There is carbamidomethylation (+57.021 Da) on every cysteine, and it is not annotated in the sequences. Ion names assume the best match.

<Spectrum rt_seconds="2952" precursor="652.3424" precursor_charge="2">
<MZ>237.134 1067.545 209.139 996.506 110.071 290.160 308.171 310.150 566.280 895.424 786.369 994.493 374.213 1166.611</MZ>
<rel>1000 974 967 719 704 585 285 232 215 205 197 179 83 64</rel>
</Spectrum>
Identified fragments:
mz,ion
374.213,y3 +QAR
786.369,y7
996.506,y9 +PL
1067.545,y10 +A
1166.611,y11 +V
237.134,b2 +HV
308.171,b3 +A
290.160,b3-H2O
209.139,a2
110.071,immonium H
First choice: HVAPLPAEDQAR, probability 90%
Formula: C56H90N18O18; Species: Pseudomonas putida; Observed mass: 1302.670 Da

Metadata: The origin of the sample is Pseudomonas putida KT2440. Conditions of this sample: strain: PaW85 (KT2440 isogenic); material: whole cells; genotype: wild type; medium: M9 glucose + casamino acids; time: mid-log phase. Protein digestion was performed with trypsin. Spectra were acquired on LTQ Orbitrap XL.